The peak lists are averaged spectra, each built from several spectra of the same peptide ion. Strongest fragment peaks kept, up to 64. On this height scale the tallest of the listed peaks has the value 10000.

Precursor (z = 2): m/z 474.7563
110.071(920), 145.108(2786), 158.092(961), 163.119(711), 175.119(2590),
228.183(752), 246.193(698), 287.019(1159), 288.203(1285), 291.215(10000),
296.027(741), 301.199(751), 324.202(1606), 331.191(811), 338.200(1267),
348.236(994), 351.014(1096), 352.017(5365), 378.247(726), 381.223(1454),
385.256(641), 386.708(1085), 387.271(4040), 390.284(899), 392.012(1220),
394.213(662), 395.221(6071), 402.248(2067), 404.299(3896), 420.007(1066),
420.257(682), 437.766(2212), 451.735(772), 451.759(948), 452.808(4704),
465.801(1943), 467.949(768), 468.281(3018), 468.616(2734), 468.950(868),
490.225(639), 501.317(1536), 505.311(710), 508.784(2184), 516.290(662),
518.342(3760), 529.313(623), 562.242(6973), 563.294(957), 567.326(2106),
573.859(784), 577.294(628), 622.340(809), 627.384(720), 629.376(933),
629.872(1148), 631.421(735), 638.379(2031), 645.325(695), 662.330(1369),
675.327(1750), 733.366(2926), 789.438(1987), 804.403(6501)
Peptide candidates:
  (+144.10)-AAC(+57.02)DLVR | 0.99
PTMs: an iTRAQ 4-plex tag on the N-terminus and carbamidomethylation on C3
Monoisotopic mass: 947.4980 Da
Intensity explained: 19%
Backbone bonds with an ion: 5 of 6
Order not fixed by the main ion series: C3-D4
Peaks accounted for:
110.071(920) [unassigned], 145.108(2786) [intact tag], 158.092(961) [y1-NH3+], 163.119(711) [unassigned], 175.119(2590) [y1+],
228.183(752) [unassigned], 246.193(698) [unassigned], 287.019(1159) [unassigned], 288.203(1285) [unassigned], 291.215(10000) [unassigned],
296.027(741) [unassigned], 301.199(751) [unassigned], 324.202(1606) [unassigned], 331.191(811) [unassigned], 338.200(1267) [unassigned],
348.236(994) [unassigned], 351.014(1096) [unassigned], 352.017(5365) [unassigned], 378.247(726) [unassigned], 381.223(1454) [unassigned],
385.256(641) [unassigned], 386.708(1085) [unassigned], 387.271(4040) [y3+], 390.284(899) [unassigned], 392.012(1220) [unassigned],
394.213(662) [unassigned], 395.221(6071) [unassigned], 402.248(2067) [unassigned], 404.299(3896) [unassigned], 420.007(1066) [unassigned],
420.257(682) [unassigned], 437.766(2212) [unassigned], 451.735(772) [unassigned], 451.759(948) [unassigned], 452.808(4704) [unassigned],
465.801(1943) [unassigned], 467.949(768) [unassigned], 468.281(3018) [unassigned], 468.616(2734) [unassigned], 468.950(868) [unassigned],
490.225(639) [unassigned], 501.317(1536) [unassigned], 505.311(710) [unassigned], 508.784(2184) [unassigned], 516.290(662) [unassigned],
518.342(3760) [unassigned], 529.313(623) [unassigned], 562.242(6973) [b4+], 563.294(957) [unassigned], 567.326(2106) [unassigned],
573.859(784) [unassigned], 577.294(628) [unassigned], 622.340(809) [unassigned], 627.384(720) [unassigned], 629.376(933) [unassigned],
629.872(1148) [unassigned], 631.421(735) [unassigned], 638.379(2031) [unassigned], 645.325(695) [unassigned], 662.330(1369) [y5+],
675.327(1750) [b5+], 733.366(2926) [y6+], 789.438(1987) [unassigned], 804.403(6501) [unassigned]

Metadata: The analysed material came from Plasmodium falciparum. Tandem mass spectra were obtained by HCD.